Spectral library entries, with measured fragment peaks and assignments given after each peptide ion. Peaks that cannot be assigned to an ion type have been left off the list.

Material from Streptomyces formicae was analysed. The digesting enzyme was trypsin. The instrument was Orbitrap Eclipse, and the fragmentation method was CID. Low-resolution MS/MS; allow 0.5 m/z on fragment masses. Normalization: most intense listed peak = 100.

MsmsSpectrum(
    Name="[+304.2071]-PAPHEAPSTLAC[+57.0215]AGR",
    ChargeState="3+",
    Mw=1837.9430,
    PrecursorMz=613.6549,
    peaks={354.19: (23, "b4++"), 419.22: (18, "b5++"), 454.22: (100, "b6++"), 466.75: (9, "y9++"), 473.30: (18, "b2"), 502.30: (3, "y10++"), 534.24: (10, "y5"), 570.34: (5, "b3"), 587.81: (6, "b9-H2O++"), 644.30: (4, "b10-H2O++"), 647.31: (6, "y6"), 653.41: (2, "b10++"), 683.97: (2, "y13++"), 707.41: (4, "b4"), 748.40: (3, "y7"), 835.44: (6, "y8"), 907.47: (8, "b6"), 908.49: (2, "b6 M+1"), 932.48: (79, "y9"), 933.46: (28, "y9 M+1"), 1003.53: (22, "y10"), 1132.57: (10, "y11"), 1133.52: (4, "y11 M+1")}
)
Probability correct: 0.99

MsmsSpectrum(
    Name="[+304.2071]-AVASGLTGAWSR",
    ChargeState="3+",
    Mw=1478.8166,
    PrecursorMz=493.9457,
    peaks={175.07: (3, "y1"), 262.12: (9, "y2"), 339.15: (10, "y6++"), 402.25: (35, "b6++"), 448.20: (23, "y3"), 449.11: (7, "y3 M+1"), 452.69: (100, "b7++"), 472.27: (31, "b8-H2O++"), 475.35: (8, "b2"), 481.30: (7, "b8++"), 488.00: (100, "prec-H2O+++"), 516.77: (22, "b9++"), 519.18: (14, "y4"), 520.13: (3, "y4 M+1"), 546.35: (14, "b3"), 576.27: (58, "y5"), 577.30: (13, "y5 M+1"), 609.89: (16, "b10++"), 633.35: (6, "b4"), 677.36: (30, "y6"), 678.37: (7, "y6 M+1"), 690.41: (20, "b5"), 691.28: (4, "b5 M+1"), 785.47: (3, "b6-H2O"), 803.52: (7, "b6"), 829.38: (5, "y8-H2O")}
)
Probability correct: 0.99

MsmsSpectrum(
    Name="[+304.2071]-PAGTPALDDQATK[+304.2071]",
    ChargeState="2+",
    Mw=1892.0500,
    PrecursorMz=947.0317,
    peaks={451.31: (30, "y1"), 452.30: (11, "y1 M+1"), 473.35: (19, "b2"), 530.32: (24, "b3"), 552.39: (29, "y2"), 603.40: (14, "a4"), 631.43: (100, "b4"), 632.32: (41, "b4 M+1"), 751.52: (50, "y4"), 799.47: (13, "b6"), 866.51: (46, "y5"), 912.53: (28, "b7"), 981.55: (19, "y6"), 1027.64: (44, "b8"), 1094.59: (14, "y7"), 1095.58: (12, "y7 M+1"), 1142.67: (47, "b9"), 1262.71: (69, "y9"), 1341.69: (9, "b11"), 1346.69: (11, "y10-NH3"), 1420.74: (15, "y11"), 1425.71: (14, "b12-NH3"), 1442.69: (11, "b12")}
)
Probability correct: 0.99